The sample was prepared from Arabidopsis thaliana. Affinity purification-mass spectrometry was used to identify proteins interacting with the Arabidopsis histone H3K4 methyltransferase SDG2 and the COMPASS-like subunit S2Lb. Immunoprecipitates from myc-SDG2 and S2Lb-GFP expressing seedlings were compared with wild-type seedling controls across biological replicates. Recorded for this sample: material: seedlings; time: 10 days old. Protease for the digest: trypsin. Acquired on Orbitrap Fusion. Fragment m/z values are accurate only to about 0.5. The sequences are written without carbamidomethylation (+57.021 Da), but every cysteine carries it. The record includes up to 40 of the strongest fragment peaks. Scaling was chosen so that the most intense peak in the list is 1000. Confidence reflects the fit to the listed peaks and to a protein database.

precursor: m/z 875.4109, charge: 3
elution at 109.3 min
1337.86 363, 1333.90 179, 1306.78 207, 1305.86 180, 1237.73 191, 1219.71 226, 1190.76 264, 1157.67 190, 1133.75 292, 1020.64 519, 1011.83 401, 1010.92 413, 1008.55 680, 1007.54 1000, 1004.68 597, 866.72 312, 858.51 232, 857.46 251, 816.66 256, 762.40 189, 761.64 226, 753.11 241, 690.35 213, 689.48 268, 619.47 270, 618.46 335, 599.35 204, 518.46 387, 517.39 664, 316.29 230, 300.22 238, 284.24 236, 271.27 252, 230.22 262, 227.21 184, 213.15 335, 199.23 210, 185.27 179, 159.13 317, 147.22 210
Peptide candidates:
  (ac)-RWVDFFNPDSQSVEWATPWSK (80%)
Identified fragments: [(147.22, "y1"), (159.13, "W immonium"), (199.23, "b1"), (300.22, "b4^2"), (517.39, "y4"), (599.35, "b4"), (618.46, "y5"), (689.48, "y6"), (761.64, "b12^2"), (857.46, "y7-H2O or y15-H2O^2"), (866.72, "y15^2"), (1004.68, "y8"), (1007.54, "b7"), (1008.55, "b7 isotope"), (1190.76, "y10"), (1219.71, "b9"), (1306.78, "b10")]